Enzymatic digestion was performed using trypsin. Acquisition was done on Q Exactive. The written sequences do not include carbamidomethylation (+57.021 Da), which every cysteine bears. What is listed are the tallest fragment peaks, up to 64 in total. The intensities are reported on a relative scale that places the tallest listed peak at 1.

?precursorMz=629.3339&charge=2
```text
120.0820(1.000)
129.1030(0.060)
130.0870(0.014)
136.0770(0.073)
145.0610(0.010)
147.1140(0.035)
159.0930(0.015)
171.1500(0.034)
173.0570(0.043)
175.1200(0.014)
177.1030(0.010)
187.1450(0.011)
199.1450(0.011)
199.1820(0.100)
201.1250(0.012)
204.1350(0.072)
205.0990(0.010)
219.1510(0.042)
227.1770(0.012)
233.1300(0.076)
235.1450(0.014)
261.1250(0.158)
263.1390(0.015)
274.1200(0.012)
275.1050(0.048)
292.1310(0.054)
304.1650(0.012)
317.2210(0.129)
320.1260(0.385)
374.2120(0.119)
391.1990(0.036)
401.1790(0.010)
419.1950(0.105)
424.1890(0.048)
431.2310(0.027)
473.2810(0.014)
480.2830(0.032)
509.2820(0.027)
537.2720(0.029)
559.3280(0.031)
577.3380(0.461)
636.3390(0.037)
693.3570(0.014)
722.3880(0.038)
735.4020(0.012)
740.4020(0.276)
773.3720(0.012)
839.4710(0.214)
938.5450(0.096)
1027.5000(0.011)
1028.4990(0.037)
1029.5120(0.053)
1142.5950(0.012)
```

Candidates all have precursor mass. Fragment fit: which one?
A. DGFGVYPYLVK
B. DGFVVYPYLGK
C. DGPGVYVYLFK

Final answer: B, DGFVVYPYLGK.

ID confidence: very high
Matched peaks:
120.08,F immonium
129.10,y(1)-H2O
130.09,y(1)-NH3
136.08,Y immonium
145.06,a(2)
147.11,y(1)
171.15,internal-VV-CO
173.06,b(2)
177.10,internal-GF-CO
199.15,internal-VV
204.14,y(2)
205.10,internal-GF
233.13,internal-YP-CO
235.15,internal-VY-CO
261.13,internal-YP
263.14,internal-VY
292.13,a(3)
304.17,internal-GFV
317.22,y(3)
320.13,b(3)
374.21,internal-PYL
391.20,a(4)
401.18,b(4)-H2O
419.20,b(4)
424.19,internal-YPY
431.23,internal-PYLG
480.28,y(4)
509.28,internal-FVVY
537.27,internal-YPYL
577.34,y(5)
740.40,y(6)
839.47,y(7)
938.55,y(8)